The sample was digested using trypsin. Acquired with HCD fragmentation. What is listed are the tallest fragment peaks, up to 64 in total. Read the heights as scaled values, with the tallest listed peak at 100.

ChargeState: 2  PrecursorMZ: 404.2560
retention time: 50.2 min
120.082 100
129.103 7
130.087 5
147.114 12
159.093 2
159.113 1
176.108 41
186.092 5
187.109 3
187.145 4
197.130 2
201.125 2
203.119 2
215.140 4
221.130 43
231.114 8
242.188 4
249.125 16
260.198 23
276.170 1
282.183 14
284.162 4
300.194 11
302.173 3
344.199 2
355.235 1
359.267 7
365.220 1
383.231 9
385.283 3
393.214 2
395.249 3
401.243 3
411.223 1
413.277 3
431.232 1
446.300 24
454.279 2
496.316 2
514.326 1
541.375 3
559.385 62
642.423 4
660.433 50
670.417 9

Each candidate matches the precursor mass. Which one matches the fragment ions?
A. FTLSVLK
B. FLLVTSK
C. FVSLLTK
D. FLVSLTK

The answer is A.

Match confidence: confident, 99%
Explained peaks:
147.114,y1
260.198,y2
359.267,y3
446.300,y4
559.385,y5
660.433,y6
249.125,b2
129.103,y1-H2O
130.087,y1-NH3
242.188,y2-H2O
215.140,y4-NH3++
541.375,y5-H2O
642.423,y6-H2O
231.114,b2-H2O
344.199,b3-H2O
431.232,b4-H2O
221.130,a2
395.249,precursor-H2O++
159.113,SV-CO internal
187.109,SV internal
201.125,LS internal
282.183,LSV-H2O internal
284.162,TLS-H2O internal
300.194,LSV internal
302.173,TLS internal
401.243,TLSV internal
413.277,LSVL internal
120.082,imm(F)